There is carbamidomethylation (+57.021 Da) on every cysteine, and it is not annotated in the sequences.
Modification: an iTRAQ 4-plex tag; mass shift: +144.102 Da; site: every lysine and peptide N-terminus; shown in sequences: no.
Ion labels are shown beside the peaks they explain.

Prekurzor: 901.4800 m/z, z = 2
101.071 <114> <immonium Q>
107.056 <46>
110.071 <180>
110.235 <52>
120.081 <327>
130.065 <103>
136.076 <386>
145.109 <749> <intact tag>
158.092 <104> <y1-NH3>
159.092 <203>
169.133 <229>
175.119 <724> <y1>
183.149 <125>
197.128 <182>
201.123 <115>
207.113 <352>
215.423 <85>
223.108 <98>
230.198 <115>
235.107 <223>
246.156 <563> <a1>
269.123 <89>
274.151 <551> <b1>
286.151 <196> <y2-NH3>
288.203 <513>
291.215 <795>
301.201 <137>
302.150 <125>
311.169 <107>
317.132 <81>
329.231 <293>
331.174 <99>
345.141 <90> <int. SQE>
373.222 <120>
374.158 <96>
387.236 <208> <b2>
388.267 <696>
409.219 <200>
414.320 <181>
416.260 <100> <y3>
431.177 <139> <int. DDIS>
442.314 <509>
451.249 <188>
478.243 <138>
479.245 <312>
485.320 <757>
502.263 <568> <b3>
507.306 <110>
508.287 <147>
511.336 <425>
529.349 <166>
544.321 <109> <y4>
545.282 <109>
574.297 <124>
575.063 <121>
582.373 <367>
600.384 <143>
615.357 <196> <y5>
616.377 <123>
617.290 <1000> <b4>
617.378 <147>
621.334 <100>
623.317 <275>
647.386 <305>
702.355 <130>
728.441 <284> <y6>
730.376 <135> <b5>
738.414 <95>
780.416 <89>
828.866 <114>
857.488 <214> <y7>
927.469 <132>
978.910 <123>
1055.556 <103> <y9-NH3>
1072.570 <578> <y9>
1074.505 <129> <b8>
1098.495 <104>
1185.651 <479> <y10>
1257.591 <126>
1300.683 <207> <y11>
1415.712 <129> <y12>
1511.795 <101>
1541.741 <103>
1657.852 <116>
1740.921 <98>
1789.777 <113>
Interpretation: ELDDISQEIAQLQR
Match probability: 90%
Modified residues: only the fixed ones
Theoretical neutral mass: 1800.9339 Da
Explained intensity: 38%
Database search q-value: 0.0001
Protein match: Epidermal growth factor receptor substrate 15-like 1 (Eps15l1, Q60902)
Residues: 383-396
Order not fixed by the main ion series: S6-Q7, L12-Q13

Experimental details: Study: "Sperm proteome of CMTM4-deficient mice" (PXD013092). This sample is of Mus musculus origin. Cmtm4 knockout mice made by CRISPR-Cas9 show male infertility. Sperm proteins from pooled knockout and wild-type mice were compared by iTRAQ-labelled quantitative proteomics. Recorded for this sample: material: sperm; itraq mix: Cmtm4 knockout and wild type. Digestion enzyme: trypsin. The peptides were measured on Q Exactive.